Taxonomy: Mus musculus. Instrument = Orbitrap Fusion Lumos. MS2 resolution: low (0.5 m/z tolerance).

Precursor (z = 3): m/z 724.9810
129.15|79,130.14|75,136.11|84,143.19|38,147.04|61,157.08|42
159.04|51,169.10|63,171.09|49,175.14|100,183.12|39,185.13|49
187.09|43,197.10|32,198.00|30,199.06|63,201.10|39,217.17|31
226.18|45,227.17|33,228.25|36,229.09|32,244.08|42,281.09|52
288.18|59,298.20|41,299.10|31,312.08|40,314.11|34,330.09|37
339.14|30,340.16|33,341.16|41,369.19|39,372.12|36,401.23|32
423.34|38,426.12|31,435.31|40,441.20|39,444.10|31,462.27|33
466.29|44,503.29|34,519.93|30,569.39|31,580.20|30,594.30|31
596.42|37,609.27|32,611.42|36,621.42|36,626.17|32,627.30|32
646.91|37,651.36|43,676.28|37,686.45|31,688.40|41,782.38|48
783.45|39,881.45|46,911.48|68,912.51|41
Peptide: KDS[Phospho]NGPSDPGGGIEMSEFIR, 70% or KDSNGPS[Phospho]DPGGGIEMSEFIR, 30%
Protein match: Pecanex-like protein 1 (Pcnx1, Q9QYC1)
Labelled peaks, assuming the first:
175.14 → y1
288.18 → y2
435.31 → y3
651.36 → y5
782.38 → y6
911.48 → y7
646.91 → y12++
244.08 → b2
157.08 → y1-H2O or b3-H3PO4++
912.51 → y7 iso1